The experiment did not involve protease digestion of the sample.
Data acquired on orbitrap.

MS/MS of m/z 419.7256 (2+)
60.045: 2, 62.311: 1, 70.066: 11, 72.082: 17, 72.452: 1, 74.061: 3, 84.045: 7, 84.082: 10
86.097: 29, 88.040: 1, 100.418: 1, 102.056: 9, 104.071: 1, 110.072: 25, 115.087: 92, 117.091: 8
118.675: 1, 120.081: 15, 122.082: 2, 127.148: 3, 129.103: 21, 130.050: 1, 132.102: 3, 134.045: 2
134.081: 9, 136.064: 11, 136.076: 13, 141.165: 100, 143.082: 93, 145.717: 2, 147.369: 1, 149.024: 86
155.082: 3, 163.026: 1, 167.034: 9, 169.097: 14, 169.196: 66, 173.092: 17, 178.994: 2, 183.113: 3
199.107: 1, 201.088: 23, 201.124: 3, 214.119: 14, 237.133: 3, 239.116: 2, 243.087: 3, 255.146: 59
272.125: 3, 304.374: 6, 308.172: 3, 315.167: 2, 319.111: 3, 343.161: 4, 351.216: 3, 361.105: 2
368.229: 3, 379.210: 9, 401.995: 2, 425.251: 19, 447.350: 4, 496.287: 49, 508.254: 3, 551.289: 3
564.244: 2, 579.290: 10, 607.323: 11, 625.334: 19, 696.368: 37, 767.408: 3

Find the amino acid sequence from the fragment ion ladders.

The precursor's neutral mass is 837.437 Da, given m/z 419.7256 and charge 2+.

Starting from water plus a proton (19.018), the y series reads from the C-terminus:
y2 255.146: +236.128 = a mass that would fit H + V
y3 368.229: +113.083 = L/I
y4 425.251: +57.022 = G
y5 496.287: +71.036 = A
y6 625.334: +129.047 = E
y7 696.368: +71.034 = A
y8 767.408: +71.040 = A
Mass difference, last y ion to MH+: 71.04 = A

b ladder, read from the N-terminal end, beginning with a proton (1.007):
b2 143.082: +142.075 = a mass that would fit A + A
b3 214.119: +71.037 = A
b4 343.161: +129.042 = E

Sequence with mass gaps: AAAEAGL<gap 236.128>. Leu and Ile weigh the same, so both are written L.

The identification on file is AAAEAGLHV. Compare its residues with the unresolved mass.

- HV: calculated 236.127, observed 236.128
Peptide mass: 837.434 Da (calculated).

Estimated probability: 0.99
Ions assigned: 255.146: y2+, 368.229: y3+, 425.251: y4+, 496.287: y5+, 625.334: y6+, 696.368: y7+, 767.408: y8+, 143.082: b2+, 214.119: b3+, 343.161: b4+, 237.133: y2-H2O+, 607.323: y6-H2O+, 115.087: a2+, 315.167: a4+, 173.092: int(AE-CO), 201.088: int(AE), 272.125: int(AAE), 308.172: int(GLH), 379.210: int(AGLH), 72.082: imm V, 84.045: imm E-H2O, 86.097: imm L/I, 102.056: imm E, 110.072: imm H